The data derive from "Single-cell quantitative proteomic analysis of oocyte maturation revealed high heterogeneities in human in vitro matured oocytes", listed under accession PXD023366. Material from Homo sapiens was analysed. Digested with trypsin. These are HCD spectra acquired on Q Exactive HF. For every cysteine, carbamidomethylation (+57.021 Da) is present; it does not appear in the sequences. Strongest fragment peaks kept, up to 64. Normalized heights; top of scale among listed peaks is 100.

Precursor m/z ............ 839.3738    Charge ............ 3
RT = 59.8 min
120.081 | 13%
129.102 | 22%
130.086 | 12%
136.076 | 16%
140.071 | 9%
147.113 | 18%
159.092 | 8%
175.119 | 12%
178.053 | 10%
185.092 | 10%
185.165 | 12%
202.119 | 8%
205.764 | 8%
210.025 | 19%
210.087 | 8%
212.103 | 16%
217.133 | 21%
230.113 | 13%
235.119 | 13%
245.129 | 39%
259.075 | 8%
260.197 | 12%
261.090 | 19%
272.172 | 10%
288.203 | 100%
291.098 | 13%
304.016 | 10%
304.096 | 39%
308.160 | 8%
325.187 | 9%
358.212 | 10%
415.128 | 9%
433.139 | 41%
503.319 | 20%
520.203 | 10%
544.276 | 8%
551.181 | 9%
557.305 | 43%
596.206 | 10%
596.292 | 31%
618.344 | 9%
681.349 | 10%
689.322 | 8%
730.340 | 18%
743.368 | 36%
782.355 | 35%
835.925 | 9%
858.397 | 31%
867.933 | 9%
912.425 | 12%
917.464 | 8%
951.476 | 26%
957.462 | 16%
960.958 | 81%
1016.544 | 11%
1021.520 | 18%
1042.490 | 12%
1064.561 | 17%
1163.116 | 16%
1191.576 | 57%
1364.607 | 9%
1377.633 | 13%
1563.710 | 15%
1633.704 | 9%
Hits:
1. DGMEYPFIGEGEPHVDGEPGDLR: 0.99
Formula: C109H158N28O39S
Monoisotopic mass: 2515.0962 Da
Precursor error: +1.4 ppm
Cleavages seen: 14 of 22
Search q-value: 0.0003
Source protein: DnaJ homolog subfamily B member 11 (DNAJB11, Q9UBS4)
Species: Homo sapiens
Neutral mass: 2515.100 Da
Order not shown by the fragments: D1-M3, F7-I8, G9-E10, G11-E12, P13-H14, G17-E18, P19-G20
Peak assignments:
- 175.119: y1
- 288.203: y2
- 202.119: y3^2+
- 557.305: y5
- 743.368: y7
- 858.397: y8
- 957.462: y9
- 1191.576: y11
- 596.292: y11^2+
- 1377.633: y13
- 689.322: y13^2+
- 1563.710: y15
- 782.355: y15^2+
- 912.425: y17^2+
- 960.958: y18^2+
- 1042.490: y19^2+
- 304.096: b3
- 433.139: b4
- 596.206: b5
- 415.128: b4-H2O
- 217.133: internal-PF-CO
- 235.119: internal-PH
- 245.129: internal-PF
- 261.090: internal-ME
- 358.212: internal-PFI
- 544.276: internal-PFIGE
- 120.081: F immonium
- 136.076: Y immonium
Further peaks fit a co-eluting peptide: QTIGNSCGTIGLIHAVANNQDKLGFEDGSVLK/4 at m/z 839.93, with y1 147.113, b2 230.113, y2 260.197, y5 503.319, y6 618.344, y9 951.476, y10 1064.561